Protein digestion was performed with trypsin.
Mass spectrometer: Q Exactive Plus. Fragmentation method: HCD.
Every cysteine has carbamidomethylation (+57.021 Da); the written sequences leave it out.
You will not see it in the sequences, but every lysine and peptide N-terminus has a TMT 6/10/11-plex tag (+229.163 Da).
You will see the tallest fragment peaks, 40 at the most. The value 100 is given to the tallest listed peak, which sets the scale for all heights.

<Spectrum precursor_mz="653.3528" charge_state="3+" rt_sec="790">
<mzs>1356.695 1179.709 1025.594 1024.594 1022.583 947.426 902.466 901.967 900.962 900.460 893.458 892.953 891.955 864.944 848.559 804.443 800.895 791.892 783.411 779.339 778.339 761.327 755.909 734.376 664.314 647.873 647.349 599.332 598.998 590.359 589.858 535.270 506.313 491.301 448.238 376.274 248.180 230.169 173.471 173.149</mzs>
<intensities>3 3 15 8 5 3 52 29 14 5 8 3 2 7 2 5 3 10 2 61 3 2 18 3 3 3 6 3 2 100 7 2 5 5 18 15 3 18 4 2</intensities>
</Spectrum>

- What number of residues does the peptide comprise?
  Length: 10 residues.

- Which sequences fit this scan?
  W[+31.9898]SEDPAYKDK (90%)

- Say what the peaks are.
  230.169,intact tag
376.274,y1
448.238,b1
491.301,y2
506.313,y4++
535.270,b2
590.359,y6++
647.349,prec-H2O+++
647.873,y7++
664.314,b3
734.376,b8++
755.909,y9++
761.327,b4-H2O
779.339,b4
791.892,b9++
804.443,internal PAYKD
848.559,y3
947.426,b6
1179.709,y6

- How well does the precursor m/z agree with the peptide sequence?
  Taking 653.3540 as the calculated m/z, the error equals -1.8 ppm.

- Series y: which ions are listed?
  y1, y2, y3, y4, y6, y7 and y9.

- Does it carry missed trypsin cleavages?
  1 (after K8).